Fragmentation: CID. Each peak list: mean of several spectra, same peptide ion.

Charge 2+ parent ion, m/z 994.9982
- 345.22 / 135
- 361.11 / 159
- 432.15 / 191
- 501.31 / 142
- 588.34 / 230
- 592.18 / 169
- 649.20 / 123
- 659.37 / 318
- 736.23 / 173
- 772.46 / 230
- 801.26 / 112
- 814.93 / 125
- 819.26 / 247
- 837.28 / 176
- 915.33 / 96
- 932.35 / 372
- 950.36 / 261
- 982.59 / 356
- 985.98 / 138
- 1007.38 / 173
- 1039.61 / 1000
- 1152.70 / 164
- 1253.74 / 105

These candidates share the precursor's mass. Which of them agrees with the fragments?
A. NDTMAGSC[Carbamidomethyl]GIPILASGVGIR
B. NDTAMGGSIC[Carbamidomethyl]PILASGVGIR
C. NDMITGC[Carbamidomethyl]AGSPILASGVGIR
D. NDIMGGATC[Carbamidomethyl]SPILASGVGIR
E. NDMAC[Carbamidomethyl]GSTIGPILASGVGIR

NDMAC[Carbamidomethyl]GSTIGPILASGVGIR, labeled E.

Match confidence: high
Peak assignments: 345.22 y3, 361.11 b3, 432.15 b4, 501.31 y5, 588.34 y6, 592.18 b5, 649.20 b6, 659.37 y7, 736.23 b7, 772.46 y8, 814.93 y17 2+, 819.26 b8-H2O, 837.28 b8, 932.35 b9-H2O, 950.36 b9, 982.59 y10, 985.98 prec-H2O 2+, 1007.38 b10, 1039.61 y11, 1152.70 y12, 1253.74 y13